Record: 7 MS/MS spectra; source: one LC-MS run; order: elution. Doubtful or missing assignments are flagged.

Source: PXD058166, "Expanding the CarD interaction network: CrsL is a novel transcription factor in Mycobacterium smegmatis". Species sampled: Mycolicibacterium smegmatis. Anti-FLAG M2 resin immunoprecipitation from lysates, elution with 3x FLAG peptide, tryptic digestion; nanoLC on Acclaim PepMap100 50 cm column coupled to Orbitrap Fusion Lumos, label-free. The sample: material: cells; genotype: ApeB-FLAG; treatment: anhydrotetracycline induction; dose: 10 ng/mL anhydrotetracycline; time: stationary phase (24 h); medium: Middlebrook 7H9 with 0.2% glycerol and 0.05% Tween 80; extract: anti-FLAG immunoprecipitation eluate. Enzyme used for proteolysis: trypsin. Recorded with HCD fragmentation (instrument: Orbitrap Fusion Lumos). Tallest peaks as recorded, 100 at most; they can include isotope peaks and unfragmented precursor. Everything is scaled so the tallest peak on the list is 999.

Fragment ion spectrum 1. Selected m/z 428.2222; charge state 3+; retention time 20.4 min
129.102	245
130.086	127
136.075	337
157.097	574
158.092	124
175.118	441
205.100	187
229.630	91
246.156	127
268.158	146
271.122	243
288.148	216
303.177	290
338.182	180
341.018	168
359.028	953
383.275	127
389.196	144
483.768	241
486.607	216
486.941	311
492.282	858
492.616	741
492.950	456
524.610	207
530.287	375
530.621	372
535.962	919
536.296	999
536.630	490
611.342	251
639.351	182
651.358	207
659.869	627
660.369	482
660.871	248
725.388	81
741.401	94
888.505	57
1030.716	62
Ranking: unidentified
Observed mass: 1281.645 Da

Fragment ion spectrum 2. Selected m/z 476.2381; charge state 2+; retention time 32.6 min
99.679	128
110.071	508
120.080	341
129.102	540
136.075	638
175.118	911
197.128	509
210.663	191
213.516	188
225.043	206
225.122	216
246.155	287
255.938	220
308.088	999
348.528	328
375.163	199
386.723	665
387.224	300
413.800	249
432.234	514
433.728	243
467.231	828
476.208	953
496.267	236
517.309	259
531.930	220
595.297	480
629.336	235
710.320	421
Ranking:
1. QLDYWAR (prob. 0.95)
PTMs: none
Calculated monoisotopic mass: 950.4610 Da
Observed mass: 950.462 Da
Explained peaks:
immonium Y 136.075
y1 175.118
b2-NH3 225.122
y2 246.155
y3 432.234
precursor-H2O²⁺ 467.231
y4 595.297
y5 710.320

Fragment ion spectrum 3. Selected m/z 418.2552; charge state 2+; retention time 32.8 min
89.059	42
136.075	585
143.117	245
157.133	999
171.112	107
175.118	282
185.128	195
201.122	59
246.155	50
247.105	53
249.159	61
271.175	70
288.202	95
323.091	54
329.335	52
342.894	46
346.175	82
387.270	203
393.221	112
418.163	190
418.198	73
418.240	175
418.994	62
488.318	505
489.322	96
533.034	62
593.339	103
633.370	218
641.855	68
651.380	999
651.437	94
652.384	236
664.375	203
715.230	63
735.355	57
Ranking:
1. ALYTVLR (prob. 0.90)
PTMs: none
Calculated monoisotopic mass: 834.4963 Da
Observed mass: 834.496 Da
Explained peaks:
immonium Y 136.075
a2 157.133
y1 175.118
b2 185.128
internal-TV 201.122
y2-NH3 271.175
y2 288.202
y3 387.270
y4 488.318
y4 M+1 489.322
y5-H2O 633.370
y5 651.380
y5 M+1 652.384

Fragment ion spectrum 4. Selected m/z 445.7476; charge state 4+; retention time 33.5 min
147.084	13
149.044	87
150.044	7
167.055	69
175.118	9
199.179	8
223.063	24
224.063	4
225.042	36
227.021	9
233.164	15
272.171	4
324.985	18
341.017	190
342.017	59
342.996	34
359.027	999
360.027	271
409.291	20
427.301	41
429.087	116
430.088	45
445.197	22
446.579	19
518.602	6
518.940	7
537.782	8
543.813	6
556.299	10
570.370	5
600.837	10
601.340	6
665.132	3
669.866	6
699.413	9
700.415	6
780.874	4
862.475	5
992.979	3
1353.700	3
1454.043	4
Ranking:
1. LLTDHNDLISVEVRR (prob. 0.40)
Observed mass: 1778.961 Da
Explained peaks:
y1 175.118
a2 199.179
y13³⁺ 518.602
y13³⁺ M+1 518.940
y9²⁺ 543.813
y14³⁺ 556.299
y10²⁺ 600.837
y10²⁺ M+1 601.340

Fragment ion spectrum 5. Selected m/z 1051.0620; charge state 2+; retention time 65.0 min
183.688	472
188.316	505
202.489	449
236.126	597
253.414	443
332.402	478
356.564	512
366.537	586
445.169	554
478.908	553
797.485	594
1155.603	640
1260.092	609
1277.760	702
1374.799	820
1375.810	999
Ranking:
1. EYFVGMPAPAGAIGAIGPLAAK (prob. 0.50)
Observed mass: 2100.109 Da
Explained peaks:
y9 797.485
y15 1277.760
y16 1374.799
y16 M+1 1375.810

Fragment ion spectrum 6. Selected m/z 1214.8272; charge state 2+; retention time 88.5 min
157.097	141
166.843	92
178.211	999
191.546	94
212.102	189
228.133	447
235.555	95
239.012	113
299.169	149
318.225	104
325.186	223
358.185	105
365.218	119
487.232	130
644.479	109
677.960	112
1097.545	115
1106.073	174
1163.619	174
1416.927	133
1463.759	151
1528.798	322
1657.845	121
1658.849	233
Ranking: unidentified
Observed mass: 2427.640 Da

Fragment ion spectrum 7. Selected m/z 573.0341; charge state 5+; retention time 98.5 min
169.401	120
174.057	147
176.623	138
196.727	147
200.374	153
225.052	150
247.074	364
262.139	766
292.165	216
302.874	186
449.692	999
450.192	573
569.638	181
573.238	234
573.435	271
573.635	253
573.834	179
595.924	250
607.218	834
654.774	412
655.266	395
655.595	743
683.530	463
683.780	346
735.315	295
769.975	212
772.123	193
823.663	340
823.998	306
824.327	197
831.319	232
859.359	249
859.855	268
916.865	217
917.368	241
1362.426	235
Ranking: no reliable match
Observed mass: 2860.134 Da